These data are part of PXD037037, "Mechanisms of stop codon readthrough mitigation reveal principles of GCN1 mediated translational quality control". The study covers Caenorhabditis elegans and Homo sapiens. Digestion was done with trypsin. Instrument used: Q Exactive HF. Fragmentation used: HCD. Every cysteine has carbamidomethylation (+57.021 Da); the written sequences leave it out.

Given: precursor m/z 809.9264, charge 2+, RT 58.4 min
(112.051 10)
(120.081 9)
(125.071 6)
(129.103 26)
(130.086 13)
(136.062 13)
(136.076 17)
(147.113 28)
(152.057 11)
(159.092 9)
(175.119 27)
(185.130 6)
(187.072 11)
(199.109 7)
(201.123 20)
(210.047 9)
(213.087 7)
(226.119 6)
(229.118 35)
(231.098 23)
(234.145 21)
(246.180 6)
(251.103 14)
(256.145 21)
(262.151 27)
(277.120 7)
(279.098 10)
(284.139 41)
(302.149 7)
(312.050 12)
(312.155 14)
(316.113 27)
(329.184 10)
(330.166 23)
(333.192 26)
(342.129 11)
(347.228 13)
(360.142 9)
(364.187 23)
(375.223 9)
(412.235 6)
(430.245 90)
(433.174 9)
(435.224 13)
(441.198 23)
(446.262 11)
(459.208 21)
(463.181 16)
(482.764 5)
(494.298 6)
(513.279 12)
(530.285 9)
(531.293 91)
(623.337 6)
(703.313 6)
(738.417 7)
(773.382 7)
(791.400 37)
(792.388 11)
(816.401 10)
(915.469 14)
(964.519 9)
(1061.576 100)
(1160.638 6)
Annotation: [(147.113, "y1 +K"), (246.180, "y2 +V"), (738.417, "y6"), (964.519, "y8 +PE"), (482.764, "y8^2+"), (1061.576, "y9 +P"), (531.293, "y9^2+"), (1160.638, "y10 +V"), (229.118, "b2 +VE"), (330.166, "b3 +T"), (459.208, "b4 +E"), (129.103, "y1-18"), (130.086, "y1-17"), (312.155, "b3-18"), (441.198, "b4-18"), (201.123, "a2"), (342.129, "int ETE-18"), (360.142, "int ETE"), (703.313, "int PPEHQN")]
Hits:
- VETEVPPEHQNLVK | 0.99
Modified residues: none | Calculated monoisotopic mass: 1617.8362 Da | Intensity explained: 40% | Precursor neutral mass: 1617.838 Da